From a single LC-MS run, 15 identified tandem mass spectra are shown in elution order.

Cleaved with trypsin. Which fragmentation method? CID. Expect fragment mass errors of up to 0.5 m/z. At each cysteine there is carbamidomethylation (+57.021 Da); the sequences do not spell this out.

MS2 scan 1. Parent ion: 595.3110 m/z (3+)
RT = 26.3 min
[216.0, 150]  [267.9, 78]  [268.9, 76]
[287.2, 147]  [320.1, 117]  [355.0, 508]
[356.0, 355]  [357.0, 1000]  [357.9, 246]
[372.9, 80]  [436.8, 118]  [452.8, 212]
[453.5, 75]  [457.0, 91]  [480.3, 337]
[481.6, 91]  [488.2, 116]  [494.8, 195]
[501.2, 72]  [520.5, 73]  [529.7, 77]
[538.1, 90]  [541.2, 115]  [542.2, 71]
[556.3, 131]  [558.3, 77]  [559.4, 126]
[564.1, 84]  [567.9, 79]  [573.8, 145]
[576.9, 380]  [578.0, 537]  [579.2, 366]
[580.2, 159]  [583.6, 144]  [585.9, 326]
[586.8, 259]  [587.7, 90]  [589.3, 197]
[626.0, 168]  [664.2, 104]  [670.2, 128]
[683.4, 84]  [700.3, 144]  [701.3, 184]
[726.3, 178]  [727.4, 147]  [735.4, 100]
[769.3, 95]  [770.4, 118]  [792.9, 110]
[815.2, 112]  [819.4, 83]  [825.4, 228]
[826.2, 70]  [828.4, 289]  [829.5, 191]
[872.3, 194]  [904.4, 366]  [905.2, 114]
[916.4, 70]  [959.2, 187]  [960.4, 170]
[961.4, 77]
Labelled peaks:
m/z 436.8: y8²⁺
m/z 457.0: b10²⁺ or b5
m/z 480.3: y9²⁺
m/z 529.7: y10²⁺
m/z 556.3: b6
m/z 558.3: y11²⁺
m/z 589.3: p-H2O³⁺
m/z 664.2: y13²⁺
m/z 700.3: y6
m/z 726.3: b8
m/z 792.9: y16²⁺
m/z 815.2: y7
m/z 819.4: b17²⁺ or y17-H2O²⁺
m/z 825.4: b9
m/z 826.2: b9 iso1
m/z 828.4: y17²⁺
m/z 872.3: y8
m/z 959.2: y9
Matches:
1) KAGAEVIGVSGDTVESHK | 0.99

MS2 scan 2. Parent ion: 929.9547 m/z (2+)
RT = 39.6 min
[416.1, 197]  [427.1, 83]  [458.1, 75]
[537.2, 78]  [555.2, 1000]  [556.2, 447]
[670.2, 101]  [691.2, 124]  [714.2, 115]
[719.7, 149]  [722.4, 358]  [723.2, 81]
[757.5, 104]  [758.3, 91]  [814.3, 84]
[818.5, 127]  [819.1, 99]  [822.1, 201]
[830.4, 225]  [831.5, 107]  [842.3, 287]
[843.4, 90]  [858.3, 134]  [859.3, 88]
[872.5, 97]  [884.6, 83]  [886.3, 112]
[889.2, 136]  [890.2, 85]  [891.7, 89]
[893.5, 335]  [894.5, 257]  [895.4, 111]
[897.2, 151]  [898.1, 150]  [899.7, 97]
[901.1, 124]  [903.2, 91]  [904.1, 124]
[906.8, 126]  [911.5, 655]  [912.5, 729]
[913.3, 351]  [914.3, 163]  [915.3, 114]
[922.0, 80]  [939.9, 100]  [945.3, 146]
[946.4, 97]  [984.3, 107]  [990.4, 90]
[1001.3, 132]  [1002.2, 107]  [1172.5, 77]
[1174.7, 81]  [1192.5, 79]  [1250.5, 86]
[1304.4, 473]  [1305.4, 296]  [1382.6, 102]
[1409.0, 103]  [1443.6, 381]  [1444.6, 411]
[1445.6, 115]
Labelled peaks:
m/z 416.1: b4
m/z 458.1: y4
m/z 537.2: y5-H2O
m/z 555.2: y5
m/z 556.2: y5 iso1
m/z 670.2: y6
m/z 714.2: b7
m/z 722.4: y14²⁺
m/z 822.1: y16²⁺
m/z 858.3: y8
m/z 859.3: y8 iso1
m/z 872.5: y17²⁺
m/z 886.3: a9
m/z 897.2: b9-NH3
m/z 945.3: y9
m/z 946.4: y9 iso1
m/z 984.3: b10-NH3
m/z 1001.3: b10
m/z 1002.2: b10 iso1
m/z 1172.5: b12-NH3
m/z 1304.4: b13
m/z 1305.4: b13 iso1
m/z 1443.6: y14
m/z 1444.6: y14 iso1
Matches:
1) DTQAPSNSLSSTDPPTLK | 0.99

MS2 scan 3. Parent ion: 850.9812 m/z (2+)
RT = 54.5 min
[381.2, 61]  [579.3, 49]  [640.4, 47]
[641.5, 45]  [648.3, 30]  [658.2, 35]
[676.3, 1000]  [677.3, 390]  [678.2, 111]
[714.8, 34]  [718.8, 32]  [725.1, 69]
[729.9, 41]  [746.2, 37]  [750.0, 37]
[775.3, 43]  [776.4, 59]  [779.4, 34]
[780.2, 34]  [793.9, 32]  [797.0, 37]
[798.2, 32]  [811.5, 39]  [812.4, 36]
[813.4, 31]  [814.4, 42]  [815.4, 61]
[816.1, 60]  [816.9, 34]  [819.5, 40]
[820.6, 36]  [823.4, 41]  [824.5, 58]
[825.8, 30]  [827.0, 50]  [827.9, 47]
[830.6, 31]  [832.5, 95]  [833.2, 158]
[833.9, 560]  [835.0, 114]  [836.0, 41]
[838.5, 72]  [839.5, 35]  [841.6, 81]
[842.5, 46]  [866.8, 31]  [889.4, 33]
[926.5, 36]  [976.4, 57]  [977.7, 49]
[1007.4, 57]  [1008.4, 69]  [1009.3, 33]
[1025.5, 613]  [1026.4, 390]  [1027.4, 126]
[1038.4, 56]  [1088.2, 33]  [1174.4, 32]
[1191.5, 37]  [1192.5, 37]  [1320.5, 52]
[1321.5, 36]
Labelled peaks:
m/z 381.2: y3
m/z 658.2: y6-H2O
m/z 676.3: y6
m/z 677.3: y6 iso1
m/z 775.3: y7
m/z 841.6: p-H2O²⁺
m/z 889.4: y8
m/z 926.5: b10
m/z 976.4: y9
m/z 1007.4: b11-H2O
m/z 1008.4: b11-NH3
m/z 1009.3: b11-NH3 iso1
m/z 1025.5: b11
m/z 1026.4: b11 iso1
m/z 1191.5: y12
m/z 1320.5: b14
m/z 1321.5: b14 iso1
Matches:
1) IVIIASGASNVPPTSFK | 0.90

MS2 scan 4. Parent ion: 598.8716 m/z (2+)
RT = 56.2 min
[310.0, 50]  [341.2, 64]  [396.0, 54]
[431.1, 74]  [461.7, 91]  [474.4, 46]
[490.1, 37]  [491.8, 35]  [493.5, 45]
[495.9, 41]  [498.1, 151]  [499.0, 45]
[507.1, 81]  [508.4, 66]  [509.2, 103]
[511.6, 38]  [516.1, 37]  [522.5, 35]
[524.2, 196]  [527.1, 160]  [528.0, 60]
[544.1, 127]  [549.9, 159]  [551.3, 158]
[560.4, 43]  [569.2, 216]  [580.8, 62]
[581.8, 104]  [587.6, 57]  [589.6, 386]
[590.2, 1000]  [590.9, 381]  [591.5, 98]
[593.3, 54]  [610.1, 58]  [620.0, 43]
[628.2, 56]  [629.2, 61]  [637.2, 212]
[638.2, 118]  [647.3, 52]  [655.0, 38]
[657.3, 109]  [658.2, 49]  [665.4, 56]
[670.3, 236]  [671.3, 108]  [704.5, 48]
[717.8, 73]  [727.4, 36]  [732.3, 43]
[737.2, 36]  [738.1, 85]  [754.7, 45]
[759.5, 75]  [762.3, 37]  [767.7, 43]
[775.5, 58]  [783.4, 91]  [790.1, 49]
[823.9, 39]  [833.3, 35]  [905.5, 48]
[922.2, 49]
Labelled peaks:
m/z 396.0: b5-H2O
m/z 507.1: y10²⁺
m/z 509.2: b6-H2O
m/z 527.1: b6
m/z 528.0: b6 iso1
m/z 551.3: y5-H2O
m/z 569.2: y5
m/z 590.2: p-H2O²⁺
m/z 628.2: b7
m/z 670.3: y6
m/z 671.3: y6 iso1
m/z 783.4: y7
Matches:
1) ALAGTLTPAILR | 0.90

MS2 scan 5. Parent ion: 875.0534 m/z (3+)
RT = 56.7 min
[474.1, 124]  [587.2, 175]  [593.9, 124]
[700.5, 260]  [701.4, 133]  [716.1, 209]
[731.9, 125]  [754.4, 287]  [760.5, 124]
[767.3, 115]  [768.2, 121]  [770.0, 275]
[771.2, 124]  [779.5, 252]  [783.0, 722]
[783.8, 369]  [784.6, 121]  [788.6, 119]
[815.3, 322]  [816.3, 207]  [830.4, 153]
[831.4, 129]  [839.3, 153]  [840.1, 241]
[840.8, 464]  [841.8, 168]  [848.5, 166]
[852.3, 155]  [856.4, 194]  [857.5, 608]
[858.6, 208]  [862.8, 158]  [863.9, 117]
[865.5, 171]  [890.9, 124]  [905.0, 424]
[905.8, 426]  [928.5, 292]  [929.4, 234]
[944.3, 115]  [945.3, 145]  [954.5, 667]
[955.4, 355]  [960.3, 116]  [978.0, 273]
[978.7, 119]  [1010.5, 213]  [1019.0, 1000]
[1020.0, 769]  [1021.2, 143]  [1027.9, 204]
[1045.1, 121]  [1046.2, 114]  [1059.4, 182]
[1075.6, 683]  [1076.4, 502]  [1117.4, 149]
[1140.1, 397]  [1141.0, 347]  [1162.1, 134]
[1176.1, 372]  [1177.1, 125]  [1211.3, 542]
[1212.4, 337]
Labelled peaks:
m/z 474.1: b5
m/z 587.2: b6
m/z 716.1: b7
m/z 754.4: y13²⁺
m/z 783.0: y14²⁺
m/z 815.3: b8 or b16²⁺
m/z 840.8: y15²⁺
m/z 848.5: y7-H2O
m/z 905.0: y16²⁺
m/z 954.5: y17²⁺
m/z 1059.4: b10
m/z 1075.6: y19²⁺
m/z 1140.1: y20²⁺
m/z 1162.1: b21²⁺
m/z 1211.3: y22²⁺
Matches:
1) AMAAEIEVEDGPNDEGEMFMRPGK | 0.90

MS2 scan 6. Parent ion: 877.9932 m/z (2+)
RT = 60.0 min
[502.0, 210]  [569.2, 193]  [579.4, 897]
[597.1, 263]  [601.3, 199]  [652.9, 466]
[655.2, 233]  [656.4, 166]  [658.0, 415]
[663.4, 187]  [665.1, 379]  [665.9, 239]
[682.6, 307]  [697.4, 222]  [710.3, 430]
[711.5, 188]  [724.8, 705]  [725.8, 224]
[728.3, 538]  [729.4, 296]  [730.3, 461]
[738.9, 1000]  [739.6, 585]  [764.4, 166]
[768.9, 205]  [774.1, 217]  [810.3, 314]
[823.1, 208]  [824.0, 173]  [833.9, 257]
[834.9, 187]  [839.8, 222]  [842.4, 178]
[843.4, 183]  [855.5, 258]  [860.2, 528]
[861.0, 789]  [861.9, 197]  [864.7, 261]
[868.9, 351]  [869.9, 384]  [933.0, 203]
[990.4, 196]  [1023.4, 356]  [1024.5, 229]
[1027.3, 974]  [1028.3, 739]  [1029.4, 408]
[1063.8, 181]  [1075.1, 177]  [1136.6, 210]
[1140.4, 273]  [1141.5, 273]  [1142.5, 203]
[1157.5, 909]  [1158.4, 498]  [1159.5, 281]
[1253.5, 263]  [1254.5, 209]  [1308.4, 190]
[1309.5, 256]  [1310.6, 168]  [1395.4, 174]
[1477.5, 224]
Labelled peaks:
m/z 569.2: y5
m/z 601.3: b6-H2O
m/z 655.2: y12²⁺
m/z 697.4: y6
m/z 810.3: y7
m/z 868.9: p-H2O²⁺
m/z 869.9: p-NH3²⁺
m/z 1023.4: y9
m/z 1024.5: y9 iso1
m/z 1136.6: y10
Matches:
1) SPYVTALNVLQAHTLK | 0.90

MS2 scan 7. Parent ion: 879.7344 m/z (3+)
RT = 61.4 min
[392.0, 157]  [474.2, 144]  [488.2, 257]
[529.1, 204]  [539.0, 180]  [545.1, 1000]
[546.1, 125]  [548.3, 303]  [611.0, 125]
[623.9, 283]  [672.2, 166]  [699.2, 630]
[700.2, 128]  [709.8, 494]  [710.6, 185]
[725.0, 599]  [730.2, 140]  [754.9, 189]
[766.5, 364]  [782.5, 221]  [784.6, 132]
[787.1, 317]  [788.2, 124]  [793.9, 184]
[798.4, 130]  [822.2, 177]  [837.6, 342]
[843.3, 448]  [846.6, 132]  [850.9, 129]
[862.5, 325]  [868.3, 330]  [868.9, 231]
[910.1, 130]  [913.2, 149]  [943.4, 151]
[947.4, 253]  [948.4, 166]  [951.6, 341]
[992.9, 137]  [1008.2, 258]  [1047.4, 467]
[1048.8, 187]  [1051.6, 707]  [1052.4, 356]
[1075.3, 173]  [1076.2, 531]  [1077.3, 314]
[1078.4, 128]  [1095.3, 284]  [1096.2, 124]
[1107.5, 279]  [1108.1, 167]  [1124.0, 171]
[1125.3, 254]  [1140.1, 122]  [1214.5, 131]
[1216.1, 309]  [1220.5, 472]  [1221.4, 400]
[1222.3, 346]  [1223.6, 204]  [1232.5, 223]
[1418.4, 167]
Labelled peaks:
m/z 474.2: y9²⁺
m/z 488.2: y4 or b5
m/z 545.1: y5
m/z 546.1: y5 iso1
m/z 623.9: y12²⁺
m/z 725.0: b14²⁺
m/z 730.2: y7
m/z 787.1: y8
m/z 788.2: y8 iso1
m/z 822.2: y16²⁺
m/z 947.4: y9
m/z 948.4: y9 iso1
m/z 1047.4: b20²⁺
m/z 1075.3: y20²⁺ or b21²⁺
m/z 1076.2: y10
m/z 1077.3: y10 iso1
m/z 1107.5: b10
m/z 1124.0: b22²⁺
m/z 1214.5: y23²⁺
m/z 1220.5: b11
m/z 1221.4: b11 iso1
Matches:
1) LPGYGMCTNIINGGLECGGQGPDTR | 0.90

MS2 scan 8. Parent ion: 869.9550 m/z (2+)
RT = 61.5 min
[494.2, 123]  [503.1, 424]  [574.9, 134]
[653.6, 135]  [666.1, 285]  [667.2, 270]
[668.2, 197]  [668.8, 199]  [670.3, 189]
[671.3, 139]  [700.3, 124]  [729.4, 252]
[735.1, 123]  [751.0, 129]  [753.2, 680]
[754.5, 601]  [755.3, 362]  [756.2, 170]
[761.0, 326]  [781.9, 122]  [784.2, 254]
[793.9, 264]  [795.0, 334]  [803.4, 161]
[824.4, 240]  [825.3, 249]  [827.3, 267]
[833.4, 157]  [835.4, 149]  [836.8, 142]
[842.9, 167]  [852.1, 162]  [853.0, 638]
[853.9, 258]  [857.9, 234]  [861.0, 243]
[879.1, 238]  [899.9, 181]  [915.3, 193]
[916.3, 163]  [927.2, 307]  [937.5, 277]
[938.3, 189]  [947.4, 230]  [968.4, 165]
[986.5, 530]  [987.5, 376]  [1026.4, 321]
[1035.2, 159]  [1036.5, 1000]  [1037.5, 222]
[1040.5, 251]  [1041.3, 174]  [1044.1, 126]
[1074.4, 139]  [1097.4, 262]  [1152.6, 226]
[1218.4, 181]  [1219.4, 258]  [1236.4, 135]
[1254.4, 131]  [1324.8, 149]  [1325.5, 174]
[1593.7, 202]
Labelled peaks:
m/z 503.1: y4
m/z 666.1: y5
m/z 753.2: y6
m/z 784.2: b8-H2O
m/z 824.4: y7
m/z 861.0: p-H2O²⁺
m/z 915.3: b9
m/z 937.5: y8
m/z 968.4: b10-H2O
m/z 986.5: b10
m/z 987.5: b10 iso1
m/z 1152.6: y10
m/z 1218.4: b12-H2O
m/z 1219.4: b12-NH3
m/z 1236.4: b12
m/z 1324.8: y12
Matches:
1) AMLVTASQLASYDQIK | 0.90

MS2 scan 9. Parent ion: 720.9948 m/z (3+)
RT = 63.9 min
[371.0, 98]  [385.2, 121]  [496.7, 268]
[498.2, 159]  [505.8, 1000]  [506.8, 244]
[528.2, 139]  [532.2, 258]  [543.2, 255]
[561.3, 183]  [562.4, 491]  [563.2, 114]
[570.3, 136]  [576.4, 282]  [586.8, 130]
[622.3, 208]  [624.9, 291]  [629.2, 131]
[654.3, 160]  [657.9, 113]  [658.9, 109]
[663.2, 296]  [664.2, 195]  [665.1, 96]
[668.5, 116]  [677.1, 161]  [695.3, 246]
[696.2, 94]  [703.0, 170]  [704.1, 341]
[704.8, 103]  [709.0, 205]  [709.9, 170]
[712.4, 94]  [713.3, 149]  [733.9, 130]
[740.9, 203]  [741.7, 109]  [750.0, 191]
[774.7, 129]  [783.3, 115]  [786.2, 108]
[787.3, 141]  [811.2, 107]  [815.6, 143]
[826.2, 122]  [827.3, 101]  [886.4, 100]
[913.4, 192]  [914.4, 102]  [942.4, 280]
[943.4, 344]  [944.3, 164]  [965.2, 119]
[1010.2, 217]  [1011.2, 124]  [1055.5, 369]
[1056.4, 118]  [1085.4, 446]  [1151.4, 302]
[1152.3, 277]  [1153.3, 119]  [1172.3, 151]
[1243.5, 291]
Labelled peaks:
m/z 505.8: y9²⁺
m/z 532.2: y5
m/z 576.4: b10²⁺
m/z 624.9: b11²⁺
m/z 663.2: y6
m/z 668.5: b12²⁺
m/z 695.3: b6
m/z 696.2: b6 iso1
m/z 733.9: y13²⁺
m/z 750.0: b13²⁺
m/z 783.3: y14²⁺
m/z 815.6: b14²⁺
m/z 826.2: y7
m/z 913.4: y8
m/z 914.4: y8 iso1
m/z 1151.4: b10
m/z 1152.3: b10 iso1
Matches:
1) GDYFLVGHDFPSYMDAQAK | 0.90

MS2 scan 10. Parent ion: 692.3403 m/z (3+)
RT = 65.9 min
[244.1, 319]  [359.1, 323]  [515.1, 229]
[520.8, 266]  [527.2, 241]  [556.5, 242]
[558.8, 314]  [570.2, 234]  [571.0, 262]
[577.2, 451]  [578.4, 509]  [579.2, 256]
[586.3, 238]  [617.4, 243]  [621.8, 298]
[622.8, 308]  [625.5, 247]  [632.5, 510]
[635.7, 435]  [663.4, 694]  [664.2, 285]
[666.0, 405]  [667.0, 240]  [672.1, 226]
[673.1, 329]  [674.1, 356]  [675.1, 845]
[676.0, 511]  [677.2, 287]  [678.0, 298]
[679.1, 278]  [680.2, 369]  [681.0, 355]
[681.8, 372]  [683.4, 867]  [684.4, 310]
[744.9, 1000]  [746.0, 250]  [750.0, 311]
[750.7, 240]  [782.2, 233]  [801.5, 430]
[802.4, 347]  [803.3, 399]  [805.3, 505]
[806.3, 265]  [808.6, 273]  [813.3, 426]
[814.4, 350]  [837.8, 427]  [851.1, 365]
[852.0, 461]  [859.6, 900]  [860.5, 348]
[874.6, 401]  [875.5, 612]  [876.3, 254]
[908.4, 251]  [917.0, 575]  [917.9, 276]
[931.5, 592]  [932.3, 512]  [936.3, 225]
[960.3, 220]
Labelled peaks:
m/z 520.8: b9²⁺
m/z 570.2: b10²⁺
m/z 577.2: y4
m/z 635.7: b11²⁺
m/z 750.0: b13²⁺
m/z 801.5: y13²⁺
m/z 805.3: y6
m/z 806.3: y6 iso1
m/z 931.5: y15²⁺
m/z 936.3: y7
Matches:
1) VNLFVDHSQVMDLECLR | 0.99

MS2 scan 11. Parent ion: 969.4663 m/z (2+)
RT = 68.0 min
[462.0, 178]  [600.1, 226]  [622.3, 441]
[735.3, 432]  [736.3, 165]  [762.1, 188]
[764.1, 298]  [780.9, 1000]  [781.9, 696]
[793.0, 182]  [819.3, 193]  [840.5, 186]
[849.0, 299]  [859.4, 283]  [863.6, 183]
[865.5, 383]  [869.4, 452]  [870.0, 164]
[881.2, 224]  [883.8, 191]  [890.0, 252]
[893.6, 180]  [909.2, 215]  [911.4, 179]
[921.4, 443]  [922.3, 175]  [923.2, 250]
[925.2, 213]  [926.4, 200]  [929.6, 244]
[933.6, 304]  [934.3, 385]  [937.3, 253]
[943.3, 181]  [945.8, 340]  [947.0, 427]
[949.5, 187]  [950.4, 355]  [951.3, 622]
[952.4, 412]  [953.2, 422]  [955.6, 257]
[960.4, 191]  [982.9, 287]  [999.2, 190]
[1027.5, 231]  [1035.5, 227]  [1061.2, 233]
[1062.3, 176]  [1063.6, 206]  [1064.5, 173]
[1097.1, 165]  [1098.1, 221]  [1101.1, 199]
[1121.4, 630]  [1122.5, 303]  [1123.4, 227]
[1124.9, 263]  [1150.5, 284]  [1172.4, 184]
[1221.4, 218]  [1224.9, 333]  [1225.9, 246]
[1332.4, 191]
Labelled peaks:
m/z 462.0: y4
m/z 600.1: b7-NH3
m/z 622.3: y5
m/z 735.3: y6
m/z 736.3: y6 iso1
m/z 869.4: y16²⁺
m/z 921.4: y7
m/z 922.3: y7 iso1
m/z 960.4: p-H2O²⁺
m/z 1121.4: y9
m/z 1122.5: y9 iso1
Matches:
1) SNAGTDATVSLWLCSDIK | 0.90

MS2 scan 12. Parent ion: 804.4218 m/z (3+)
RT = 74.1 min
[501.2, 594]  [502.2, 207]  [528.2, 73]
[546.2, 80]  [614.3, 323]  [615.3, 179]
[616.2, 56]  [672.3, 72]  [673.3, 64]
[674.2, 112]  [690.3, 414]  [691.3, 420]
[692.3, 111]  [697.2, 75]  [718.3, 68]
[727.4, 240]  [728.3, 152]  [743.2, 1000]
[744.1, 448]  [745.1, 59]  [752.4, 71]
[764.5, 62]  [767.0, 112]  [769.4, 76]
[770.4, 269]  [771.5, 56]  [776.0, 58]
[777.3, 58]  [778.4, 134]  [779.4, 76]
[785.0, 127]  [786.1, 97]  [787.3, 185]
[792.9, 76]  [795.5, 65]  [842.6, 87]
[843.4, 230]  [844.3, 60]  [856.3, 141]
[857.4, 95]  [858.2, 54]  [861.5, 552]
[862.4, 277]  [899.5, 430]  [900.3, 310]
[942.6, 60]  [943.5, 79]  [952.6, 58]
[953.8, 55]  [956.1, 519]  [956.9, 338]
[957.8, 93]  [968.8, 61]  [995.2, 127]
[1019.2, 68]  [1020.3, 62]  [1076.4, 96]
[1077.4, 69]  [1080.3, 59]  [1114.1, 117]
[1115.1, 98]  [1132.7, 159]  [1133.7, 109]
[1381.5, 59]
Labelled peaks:
m/z 501.2: y5
m/z 502.2: y5 iso1
m/z 614.3: y6
m/z 672.3: b6-H2O
m/z 690.3: b6
m/z 727.4: y7
m/z 778.4: b14²⁺
m/z 787.3: b7
m/z 842.6: b15²⁺
m/z 856.3: y8
m/z 857.4: y8 iso1
m/z 861.5: y16²⁺
m/z 899.5: b16²⁺
m/z 956.1: b17²⁺
m/z 1076.4: y10
m/z 1077.4: y10 iso1
Matches:
1) LLTQAYPTANDFGYEILPSAVK | 0.90

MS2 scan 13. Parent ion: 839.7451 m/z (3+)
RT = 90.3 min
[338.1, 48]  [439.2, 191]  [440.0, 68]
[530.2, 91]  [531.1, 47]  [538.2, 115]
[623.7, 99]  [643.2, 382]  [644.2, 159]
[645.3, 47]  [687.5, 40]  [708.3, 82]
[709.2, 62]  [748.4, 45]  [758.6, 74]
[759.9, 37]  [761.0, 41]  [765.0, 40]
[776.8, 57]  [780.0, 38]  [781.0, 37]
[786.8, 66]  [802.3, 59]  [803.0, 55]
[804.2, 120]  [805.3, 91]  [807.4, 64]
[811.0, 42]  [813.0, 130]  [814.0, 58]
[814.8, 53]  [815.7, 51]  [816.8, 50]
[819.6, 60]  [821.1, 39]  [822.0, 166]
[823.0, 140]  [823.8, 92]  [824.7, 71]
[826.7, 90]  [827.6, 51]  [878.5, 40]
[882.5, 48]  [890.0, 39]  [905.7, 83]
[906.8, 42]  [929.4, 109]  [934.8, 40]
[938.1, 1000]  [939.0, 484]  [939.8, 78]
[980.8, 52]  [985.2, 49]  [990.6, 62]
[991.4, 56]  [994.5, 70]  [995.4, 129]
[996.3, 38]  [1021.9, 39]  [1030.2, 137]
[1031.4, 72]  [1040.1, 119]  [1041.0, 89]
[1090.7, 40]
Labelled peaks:
m/z 338.1: y2
m/z 439.2: y3
m/z 440.0: y3 iso1
m/z 530.2: b5
m/z 538.2: y4
m/z 623.7: y10²⁺
m/z 643.2: b6
m/z 644.2: b6 iso1
m/z 708.3: y6
m/z 905.7: b17²⁺
m/z 929.4: y17-NH3²⁺ or y17-H2O²⁺
m/z 938.1: y17²⁺
m/z 994.5: y18²⁺
m/z 1030.2: y19²⁺
m/z 1040.1: b20²⁺
Matches:
1) LDMVAIPDFAAGAMENYGLVTYR | 0.99

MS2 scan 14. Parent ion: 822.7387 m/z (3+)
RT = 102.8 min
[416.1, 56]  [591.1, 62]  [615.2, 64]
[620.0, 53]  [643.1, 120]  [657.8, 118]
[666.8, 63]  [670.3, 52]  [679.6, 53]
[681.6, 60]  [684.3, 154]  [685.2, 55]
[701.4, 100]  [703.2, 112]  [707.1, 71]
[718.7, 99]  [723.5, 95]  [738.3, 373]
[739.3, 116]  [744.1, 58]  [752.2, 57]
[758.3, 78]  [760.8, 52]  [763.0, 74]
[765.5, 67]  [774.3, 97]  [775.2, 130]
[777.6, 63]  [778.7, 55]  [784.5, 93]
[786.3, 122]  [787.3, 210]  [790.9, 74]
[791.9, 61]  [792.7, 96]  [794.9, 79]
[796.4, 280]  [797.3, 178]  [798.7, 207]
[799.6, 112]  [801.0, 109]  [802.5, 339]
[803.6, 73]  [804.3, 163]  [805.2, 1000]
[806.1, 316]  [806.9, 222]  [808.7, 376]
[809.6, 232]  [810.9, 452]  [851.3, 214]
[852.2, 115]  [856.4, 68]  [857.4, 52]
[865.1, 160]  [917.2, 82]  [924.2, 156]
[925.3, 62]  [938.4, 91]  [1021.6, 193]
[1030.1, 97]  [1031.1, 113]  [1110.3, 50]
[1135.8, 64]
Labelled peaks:
m/z 591.1: y5
m/z 657.8: b12-H2O²⁺
m/z 718.7: y13²⁺
m/z 723.5: b13²⁺
m/z 738.3: y6
m/z 739.3: y6 iso1
m/z 775.2: y14²⁺
m/z 808.7: b15²⁺
m/z 810.9: y15²⁺
m/z 851.3: y7
m/z 852.2: y7 iso1
m/z 865.1: b16²⁺
m/z 917.2: b8
m/z 924.2: y17²⁺
m/z 938.4: b17²⁺
m/z 1021.6: y9
m/z 1030.1: y19²⁺
Matches:
1) EDYPDPEALSSQLGILFDDLTK | 0.90

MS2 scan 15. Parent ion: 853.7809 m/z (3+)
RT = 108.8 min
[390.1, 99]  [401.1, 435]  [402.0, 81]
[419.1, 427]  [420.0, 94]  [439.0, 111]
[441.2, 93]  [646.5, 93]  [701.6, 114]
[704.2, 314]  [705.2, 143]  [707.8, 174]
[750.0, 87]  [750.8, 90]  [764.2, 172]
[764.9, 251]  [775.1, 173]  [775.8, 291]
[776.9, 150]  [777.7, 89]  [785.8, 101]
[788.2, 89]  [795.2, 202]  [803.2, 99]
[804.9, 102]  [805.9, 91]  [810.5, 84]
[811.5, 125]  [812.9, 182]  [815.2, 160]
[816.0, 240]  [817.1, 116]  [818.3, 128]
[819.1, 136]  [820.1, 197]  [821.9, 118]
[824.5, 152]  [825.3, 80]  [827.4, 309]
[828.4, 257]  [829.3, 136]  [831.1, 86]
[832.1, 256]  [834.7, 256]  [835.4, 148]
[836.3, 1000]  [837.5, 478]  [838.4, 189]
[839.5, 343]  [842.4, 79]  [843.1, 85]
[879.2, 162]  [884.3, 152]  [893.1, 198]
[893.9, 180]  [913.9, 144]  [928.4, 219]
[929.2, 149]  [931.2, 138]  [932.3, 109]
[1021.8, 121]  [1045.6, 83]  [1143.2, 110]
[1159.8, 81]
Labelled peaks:
m/z 390.1: y4
m/z 704.2: y6
m/z 705.2: y6 iso1
m/z 707.8: b14²⁺
m/z 764.2: b15²⁺
m/z 775.1: y7
m/z 803.2: b7
m/z 815.2: b16²⁺ or y16²⁺
m/z 842.4: b8-H2O
m/z 893.1: b18²⁺
m/z 928.4: b19²⁺
m/z 931.2: y9 or b9
m/z 1021.8: y21²⁺ or b20²⁺
Matches:
1) WAM[+15.9949]LATLGAIAVEALTGVAWQDAGK | 0.90